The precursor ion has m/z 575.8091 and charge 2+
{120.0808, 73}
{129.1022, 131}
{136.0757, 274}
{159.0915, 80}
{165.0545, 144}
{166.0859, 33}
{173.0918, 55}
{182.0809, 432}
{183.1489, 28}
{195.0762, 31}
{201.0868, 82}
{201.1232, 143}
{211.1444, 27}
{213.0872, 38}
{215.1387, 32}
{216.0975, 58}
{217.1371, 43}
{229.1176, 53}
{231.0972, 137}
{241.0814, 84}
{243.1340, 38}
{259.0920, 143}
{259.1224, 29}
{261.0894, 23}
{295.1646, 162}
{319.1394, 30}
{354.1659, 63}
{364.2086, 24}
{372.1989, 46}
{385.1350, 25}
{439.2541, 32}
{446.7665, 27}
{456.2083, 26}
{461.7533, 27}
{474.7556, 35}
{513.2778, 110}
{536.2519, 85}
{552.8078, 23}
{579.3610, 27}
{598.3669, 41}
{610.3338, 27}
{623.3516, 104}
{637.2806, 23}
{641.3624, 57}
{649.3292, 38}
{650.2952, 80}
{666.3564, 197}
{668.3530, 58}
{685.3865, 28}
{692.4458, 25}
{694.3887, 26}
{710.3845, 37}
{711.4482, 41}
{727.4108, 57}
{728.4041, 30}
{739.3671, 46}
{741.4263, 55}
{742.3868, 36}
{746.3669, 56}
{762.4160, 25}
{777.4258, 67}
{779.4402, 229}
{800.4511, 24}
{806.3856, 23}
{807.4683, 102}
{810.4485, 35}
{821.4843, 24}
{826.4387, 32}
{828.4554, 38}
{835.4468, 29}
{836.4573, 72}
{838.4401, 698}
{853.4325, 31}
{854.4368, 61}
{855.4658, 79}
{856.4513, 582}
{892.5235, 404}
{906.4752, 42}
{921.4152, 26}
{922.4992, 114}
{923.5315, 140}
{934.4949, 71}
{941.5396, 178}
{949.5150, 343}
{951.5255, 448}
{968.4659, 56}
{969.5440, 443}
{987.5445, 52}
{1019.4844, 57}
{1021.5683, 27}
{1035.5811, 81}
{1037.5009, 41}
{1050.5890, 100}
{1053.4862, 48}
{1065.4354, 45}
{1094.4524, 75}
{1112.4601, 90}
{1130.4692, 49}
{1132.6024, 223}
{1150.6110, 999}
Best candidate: EELLRSQLY (confidence 99%)
Theoretical neutral mass: 1149.6030 Da; Error: +0.6 ppm; Explained intensity: 58%; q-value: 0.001; Protein's organism: Homo sapiens; Precursor neutral mass: 1149.604 Da
Fragment annotation:
y1 182.0809
y2 295.1646
y5 666.3564
y6 779.4402
y7 892.5235
y7 2+ 446.7665
y8 1021.5683
b2 259.0920
b5 641.3624
b7 856.4513
b8 969.5440
y5-NH3 649.3292
y6-NH3 762.4160
b2-H2O 241.0814
b3-H2O 354.1659
b5-H2O 623.3516
b6-H2O 710.3845
b7-H2O 838.4401
b8-H2O 951.5255
a2 231.0972
a7 828.4554
a8 941.5396
precursor 1150.6110
int EL-CO 215.1387
int SQ 216.0975
int EL 243.1340
int RSQ 372.1989
imm(Y) 136.0757

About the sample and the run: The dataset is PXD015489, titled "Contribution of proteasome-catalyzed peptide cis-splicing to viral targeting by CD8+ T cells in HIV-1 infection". Species sampled: Homo sapiens. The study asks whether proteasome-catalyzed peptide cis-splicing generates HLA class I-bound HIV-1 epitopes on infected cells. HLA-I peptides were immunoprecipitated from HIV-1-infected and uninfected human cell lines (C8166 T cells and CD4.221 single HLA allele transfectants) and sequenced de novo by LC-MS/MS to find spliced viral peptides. The sample: strain: C8166; material: T cell line cells; treatment: uninfected; extract: HLA class I-bound peptides (W6/32 immunoprecipitation). Was there a digestion step? No, the peptides were measured without protease treatment. Note that the instrument was Orbitrap Fusion Lumos.